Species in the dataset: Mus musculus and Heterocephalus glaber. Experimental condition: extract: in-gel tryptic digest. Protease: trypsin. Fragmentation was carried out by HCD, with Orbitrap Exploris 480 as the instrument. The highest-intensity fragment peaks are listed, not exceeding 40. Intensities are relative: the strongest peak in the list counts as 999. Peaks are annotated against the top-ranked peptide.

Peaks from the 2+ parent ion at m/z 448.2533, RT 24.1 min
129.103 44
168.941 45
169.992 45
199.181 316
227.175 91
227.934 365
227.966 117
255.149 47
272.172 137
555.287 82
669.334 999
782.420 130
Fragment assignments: [(669.33, "y7"), (199.18, "a2"), (272.17, "y2"), (782.42, "y8"), (227.18, "b2"), (555.29, "y5"), (255.15, "y2-NH3")]
Sequence: LLGGPGQ[Deamidated]PR, very likely
Modified residues: deamidation on Q7 | Chemical formula: C39H66N12O12 | Theoretical neutral mass: 894.4923 Da | Precursor mass error: -0.3 ppm | Explained intensity: 75% | Backbone bonds with an ion: 4 of 8 | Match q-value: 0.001 | Neutral mass: 894.492 Da